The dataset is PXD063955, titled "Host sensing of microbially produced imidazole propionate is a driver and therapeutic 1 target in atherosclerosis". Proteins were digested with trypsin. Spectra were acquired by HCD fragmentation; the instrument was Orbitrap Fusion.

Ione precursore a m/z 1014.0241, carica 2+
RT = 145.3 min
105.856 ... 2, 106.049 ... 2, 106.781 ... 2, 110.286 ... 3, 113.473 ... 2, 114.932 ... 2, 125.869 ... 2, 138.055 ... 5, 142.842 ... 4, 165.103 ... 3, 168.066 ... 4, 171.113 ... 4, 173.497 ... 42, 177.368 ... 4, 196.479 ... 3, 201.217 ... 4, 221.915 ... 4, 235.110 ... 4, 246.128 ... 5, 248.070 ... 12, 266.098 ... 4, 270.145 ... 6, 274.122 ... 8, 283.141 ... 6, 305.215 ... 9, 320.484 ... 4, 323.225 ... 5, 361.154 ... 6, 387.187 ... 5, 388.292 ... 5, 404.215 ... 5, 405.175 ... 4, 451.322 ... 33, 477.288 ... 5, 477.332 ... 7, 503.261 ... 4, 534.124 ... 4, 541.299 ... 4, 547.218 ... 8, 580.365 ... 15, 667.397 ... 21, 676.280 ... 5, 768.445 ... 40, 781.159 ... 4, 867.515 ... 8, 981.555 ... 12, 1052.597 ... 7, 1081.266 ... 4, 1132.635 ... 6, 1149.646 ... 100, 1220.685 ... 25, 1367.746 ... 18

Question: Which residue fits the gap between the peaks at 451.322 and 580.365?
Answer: That is a gap of 129.043, so it matches glutamate (E) (residue mass 129.043).

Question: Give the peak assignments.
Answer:
* 451.322 = y1 +K[+304.2071]
* 580.365 = y2 +E
* 667.397 = y3 +S
* 768.445 = y4 +T
* 867.515 = y5 +V
* 981.555 = y6 +N
* 1052.597 = y7 +A
* 1149.646 = y8 +P
* 1220.685 = y9 +A
* 1367.746 = y10 +F
* 171.113 = b2 +LG
* 387.187 = b4 +ES
* 547.218 = b5 +C[+57.0215]
* 246.128 = int C[+57.0215]I-CO
* 248.070 = int SC[+57.0215]
* 274.122 = int C[+57.0215]I
* 283.141 = int PAN
* 361.154 = int SC[+57.0215]I
* 305.215 = cleaved tag

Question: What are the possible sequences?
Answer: LGESC[+57.0215]IFAPANVTSEK[+304.2071]
Assignment confidence: 99%

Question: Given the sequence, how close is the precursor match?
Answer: The mass error is -1.4 ppm, as the calculated m/z is 1014.0256.

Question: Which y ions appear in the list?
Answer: y1, y2, y3, y4, y5, y6, y7, y8, y9 and y10.

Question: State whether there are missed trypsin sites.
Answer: None were missed.